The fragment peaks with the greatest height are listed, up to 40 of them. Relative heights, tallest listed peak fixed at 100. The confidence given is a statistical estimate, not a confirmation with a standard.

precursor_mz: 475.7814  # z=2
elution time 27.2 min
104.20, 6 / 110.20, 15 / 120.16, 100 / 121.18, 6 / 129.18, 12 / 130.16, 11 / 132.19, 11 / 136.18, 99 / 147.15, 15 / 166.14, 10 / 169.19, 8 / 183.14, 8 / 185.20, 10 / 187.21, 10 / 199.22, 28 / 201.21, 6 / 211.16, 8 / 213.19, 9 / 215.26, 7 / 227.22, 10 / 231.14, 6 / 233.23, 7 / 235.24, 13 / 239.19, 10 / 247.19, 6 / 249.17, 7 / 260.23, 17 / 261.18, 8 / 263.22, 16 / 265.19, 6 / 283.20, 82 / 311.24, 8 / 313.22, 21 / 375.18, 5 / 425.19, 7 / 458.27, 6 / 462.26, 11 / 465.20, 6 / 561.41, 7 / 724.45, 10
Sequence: LLYVSDLK
Reliability: secure, 99%
Modifications: none
Monoisotopic mass: 949.5484 Da
Explained intensity: 33%
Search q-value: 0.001
Residues whose order the peaks leave open: none
Ion assignments:
129.18,y1-18
136.18,imm Y
147.15,y1
199.22,a2
227.22,b2
260.23,y2
375.18,y3
462.26,y4
561.41,y5
724.45,y6

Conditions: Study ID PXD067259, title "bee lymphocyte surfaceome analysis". The sample under study is from Apis mellifera. Conditions of this sample: material: hemocytes; extract: cell-surface tryptic shaving peptides. For digestion, trypsin was used. Peptides were fragmented with HCD and the spectra were recorded on Orbitrap Exploris 240. The fragment scans are low resolution (about ±0.5 m/z).